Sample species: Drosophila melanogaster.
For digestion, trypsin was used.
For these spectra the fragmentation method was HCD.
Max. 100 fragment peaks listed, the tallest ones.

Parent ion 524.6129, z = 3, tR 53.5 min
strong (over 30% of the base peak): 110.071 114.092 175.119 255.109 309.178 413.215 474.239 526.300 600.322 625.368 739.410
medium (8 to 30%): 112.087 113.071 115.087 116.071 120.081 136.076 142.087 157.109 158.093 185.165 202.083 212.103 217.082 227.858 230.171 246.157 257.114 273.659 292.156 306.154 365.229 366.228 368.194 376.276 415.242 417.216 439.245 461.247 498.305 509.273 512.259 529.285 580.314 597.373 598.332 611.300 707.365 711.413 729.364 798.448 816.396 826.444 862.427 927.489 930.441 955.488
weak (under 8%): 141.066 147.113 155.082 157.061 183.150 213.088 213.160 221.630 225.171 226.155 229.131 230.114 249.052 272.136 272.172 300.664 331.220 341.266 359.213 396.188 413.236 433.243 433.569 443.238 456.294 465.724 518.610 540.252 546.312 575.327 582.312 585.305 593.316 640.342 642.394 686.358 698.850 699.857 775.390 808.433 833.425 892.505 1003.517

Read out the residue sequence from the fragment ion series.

The precursor has m/z 524.6129 and charge 3+, which gives a neutral mass of 1570.817 Da.

y fragments, read from the C-terminus, starting with one water and one proton (19.018):
y1 175.119: +156.101 = R
y2 331.220: +156.101 = R
y4 546.312: +215.092 = a gap that could be N + T, or Q + S
y 833.425: +287.113 = a gap that could be T + W
From the final y ion to the full peptide (MH+): 738.40 = unidentified residues

b series, N-terminal end first, starting from the mass of a proton (1.007):
b1 142.087: +141.080 = V with the terminal +42.01
b2 257.114: +115.027 = D
b3 413.215: +156.101 = R
b4 526.300: +113.085 = L/I
b5 625.368: +99.068 = V
b6 739.410: +114.042 = N
b7 826.444: +87.034 = S
b8 955.488: +129.044 = E

Across the two ladders, b 955.488 to the complement of y 546.312: 71.03 = A

Together the steps give [Acetyl]-VDRLVNSEA<215.092>RR, with each open stretch written as its mass. Each L may be isoleucine.

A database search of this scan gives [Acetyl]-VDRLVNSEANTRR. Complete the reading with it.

215.092 = NT (calculated 215.091)
The whole peptide comes to 1570.818 Da, against 1570.817 measured.

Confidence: confident, 99%
Annotated peaks: {"y(1) +R": 175.119, "y(2) +R": 331.220, "y(4) +NT": 546.312, "y(4)²⁺": 273.659, "y(5)²⁺ +A": 309.178, "y(7) +SE": 833.425, "y(7)²⁺": 417.216, "y(8)²⁺ +N": 474.239, "y(10)²⁺ +LV": 580.314, "y(11)³⁺ +R": 439.245, "b(1) +[Acetyl]-V": 142.087, "b(2) +D": 257.114, "b(3) +R": 413.215, "b(4) +L": 526.300, "b(5) +V": 625.368, "b(6) +N": 739.410, "b(7) +S": 826.444, "b(8) +E": 955.488, "y(1)-H2O": 157.109, "y(1)-NH3": 158.093, "y(3)-NH3": 415.242, "y(4)-NH3": 529.285, "y(5)-NH3": 600.322, "y(5)-NH3²⁺": 300.664, "y(6)-NH3": 729.364, "y(7)-NH3": 816.396, "y(8)-NH3": 930.441, "y(8)-NH3²⁺": 465.724, "y(12)-NH3²⁺": 707.365, "b(3)-NH3": 396.188, "b(4)-NH3": 509.273, "b(7)-H2O": 808.433, "a(1)": 114.092, "a(4)": 498.305, "a(5)": 597.373, "a(6)": 711.413, "a(7)": 798.448, "a(8)": 927.489, "precursor-H2O³⁺": 518.610, "internal LV-CO": 185.165, "internal NS": 202.083, "internal LV": 213.160, "internal SE": 217.082, "internal DR": 272.136, "internal ANTR": 443.238, "imm(R-NH3)": 112.087}